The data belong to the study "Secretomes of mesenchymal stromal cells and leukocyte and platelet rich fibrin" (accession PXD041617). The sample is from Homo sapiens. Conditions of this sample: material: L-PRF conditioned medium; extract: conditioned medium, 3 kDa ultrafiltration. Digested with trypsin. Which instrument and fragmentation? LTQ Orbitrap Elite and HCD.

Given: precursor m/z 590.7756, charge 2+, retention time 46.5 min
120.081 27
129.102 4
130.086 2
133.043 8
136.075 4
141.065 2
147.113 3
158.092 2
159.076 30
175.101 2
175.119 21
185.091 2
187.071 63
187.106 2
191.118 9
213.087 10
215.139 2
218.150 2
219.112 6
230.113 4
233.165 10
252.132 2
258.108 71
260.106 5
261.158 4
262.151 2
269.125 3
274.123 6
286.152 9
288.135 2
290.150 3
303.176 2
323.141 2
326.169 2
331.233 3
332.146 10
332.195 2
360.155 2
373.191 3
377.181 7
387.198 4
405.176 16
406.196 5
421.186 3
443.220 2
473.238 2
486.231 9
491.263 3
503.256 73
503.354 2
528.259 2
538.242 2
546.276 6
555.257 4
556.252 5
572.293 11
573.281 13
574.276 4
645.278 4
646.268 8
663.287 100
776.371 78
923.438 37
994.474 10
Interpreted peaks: 175.119 (y1); 262.151 (y2); 503.256 (y5); 252.132 (y5^2+); 663.287 (y6); 332.146 (y6^2+); 776.371 (y7); 923.438 (y8); 994.474 (y9); 187.071 (b2); 258.108 (b3); 405.176 (b4); 158.092 (y1-NH3); 486.231 (y5-NH3); 645.278 (y6-H2O); 323.141 (y6-H2O^2+); 159.076 (a2); 230.113 (a3); 377.181 (a4); 191.118 (int AF-CO); 219.112 (int AF); 233.165 (int FI-CO); 261.158 (int FI); 274.123 (int IC(+57.02)); 290.150 (int AAF); 332.195 (int AFI); 120.081 (imm F); 133.043 (imm C(cam))
Best hit: DAAFIC(+57.02)PGSSR [99%]
Mods: carbamidomethylation on C6
Elemental formula: C49H77N15O17S
Matched intensity: 82%
Backbone bonds with an ion: 7 of 10
Protein: Hemopexin (HPX, P02790)
Species: Homo sapiens
Residues whose order the peaks leave open: D1-A2, P7-S9